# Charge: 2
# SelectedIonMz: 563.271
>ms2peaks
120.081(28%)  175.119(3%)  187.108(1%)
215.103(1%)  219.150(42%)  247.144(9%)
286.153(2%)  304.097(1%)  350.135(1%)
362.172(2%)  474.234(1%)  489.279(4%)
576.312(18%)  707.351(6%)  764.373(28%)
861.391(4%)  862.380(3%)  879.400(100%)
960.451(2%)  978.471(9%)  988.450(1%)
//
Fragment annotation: 175.119 (y1 +R); 489.279 (y4 +SVQ); 576.312 (y5 +S); 707.351 (y6 +M); 764.373 (y7 +G); 879.400 (y8 +D); 978.471 (y9 +V); 247.144 (b2 +FV); 362.172 (b3 +D); 286.153 (y2-NH3); 861.391 (y8-H2O); 862.380 (y8-NH3); 960.451 (y9-H2O); 219.150 (a2); 187.108 (internal-SV); 215.103 (internal-VD); 304.097 (internal-DGM); 120.081 (imm F)
Putative peptide: FVDGMSSVQR (0.99)
Mods: none
Formula: C47H76N14O16S
Monoisotopic mass: 1124.5284 Da
Share of listed intensity explained: 99%
Backbone bonds with an ion: 7 of 9
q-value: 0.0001
Measured neutral mass: 1124.527 Da
Residues the ladder does not order: S7-Q9

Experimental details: The study covers Spodoptera frugiperda and Trichoplusia ni. Enzymatic digestion was performed using trypsin. Peaks come from MaxQuant's processed lists, in which most multiply charged fragments are given as 1+.